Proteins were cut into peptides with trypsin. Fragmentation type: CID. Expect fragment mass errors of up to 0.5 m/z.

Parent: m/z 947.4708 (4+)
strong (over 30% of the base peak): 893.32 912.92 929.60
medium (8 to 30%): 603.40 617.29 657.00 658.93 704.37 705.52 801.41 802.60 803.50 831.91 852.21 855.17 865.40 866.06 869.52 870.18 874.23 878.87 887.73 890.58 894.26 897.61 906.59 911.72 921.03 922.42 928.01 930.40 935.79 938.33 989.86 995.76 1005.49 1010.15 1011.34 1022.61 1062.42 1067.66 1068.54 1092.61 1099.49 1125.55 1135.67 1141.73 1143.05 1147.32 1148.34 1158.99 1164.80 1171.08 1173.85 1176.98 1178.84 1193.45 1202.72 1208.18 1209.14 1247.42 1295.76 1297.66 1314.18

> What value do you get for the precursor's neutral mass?
Using (m/z − 1.00728) × 4, the mass is 3785.854 Da.

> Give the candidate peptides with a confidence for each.
  YIAPEQVPVQFGGLFKEDDPDFTTSDSVTELTIK (prob. 0.99)

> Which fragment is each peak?
603.40 y5, 704.37 y6, 705.52 y6 isotope, 801.41 b7, 890.58 y8, 1005.49 y9, 1010.15 b18 2+, 1067.66 b19 2+, 1092.61 y10, 1125.55 b10, 1297.66 b23 2+

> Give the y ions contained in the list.
y5, y6, y8, y9 and y10.

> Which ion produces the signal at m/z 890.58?
The m/z 890.58 peak is y8, meaning the last 8 residues (SVTELTIK), charge 1+.

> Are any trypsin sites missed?
Number missed: 1, directly after K16.

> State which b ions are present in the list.
b7, b10, b18, b19 and b23.